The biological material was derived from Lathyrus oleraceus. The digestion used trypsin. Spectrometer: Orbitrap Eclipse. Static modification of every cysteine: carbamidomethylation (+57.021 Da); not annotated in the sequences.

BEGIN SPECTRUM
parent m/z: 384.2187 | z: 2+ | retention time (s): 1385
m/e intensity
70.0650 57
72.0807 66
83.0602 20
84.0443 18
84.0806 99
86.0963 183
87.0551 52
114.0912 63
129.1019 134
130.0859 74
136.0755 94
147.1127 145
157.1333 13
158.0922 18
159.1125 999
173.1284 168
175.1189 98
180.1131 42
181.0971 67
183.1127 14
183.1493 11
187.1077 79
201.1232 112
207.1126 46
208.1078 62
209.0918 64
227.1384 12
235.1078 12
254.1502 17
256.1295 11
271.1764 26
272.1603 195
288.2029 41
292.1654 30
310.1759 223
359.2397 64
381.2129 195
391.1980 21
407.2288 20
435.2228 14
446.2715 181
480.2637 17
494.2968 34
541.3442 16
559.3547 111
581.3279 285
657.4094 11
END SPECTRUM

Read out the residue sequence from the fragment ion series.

Neutral precursor mass: 766.423 Da, from m/z 384.2187 at charge 2+.

Stepping through the y ions from the C-terminus, beginning from water plus a proton (19.018):
y1 147.1127: +128.0949 = K
y2 310.1759: +163.0632 = Y
y3 381.2129: +71.0370 = A
y4 494.2968: +113.0839 = L/I
y5 581.3279: +87.0311 = S
Subtract the last y ion from the whole peptide (MH+): 186.10 = a gap that may be S + V (this step gives no order)

So far the sequence reads [gap 186.10]SLAYK, with masses in place of the unread parts. I and L are not distinguished.

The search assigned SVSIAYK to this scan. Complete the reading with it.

186.10 = SV (calculated 186.100)
Peptide mass: 766.423 Da (calculated).

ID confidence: almost certain, 99%
Assigned peaks:
72.08  immonium V
84.08  immonium K-NH3
86.10  immonium L/I
129.10  y1-H2O
130.09  y1-NH3
136.08  immonium Y
147.11  y1
159.11  a2
173.13  internal SI-CO
183.11  internal SI-H2O
187.11  b2
201.12  internal SI
207.11  internal AY-CO
235.11  internal AY
254.15  internal SIA-H2O
256.13  b3-H2O
272.16  internal SIA
292.17  y2-H2O
310.18  y2
381.21  y3
435.22  internal SIAY
494.30  y4
581.33  y5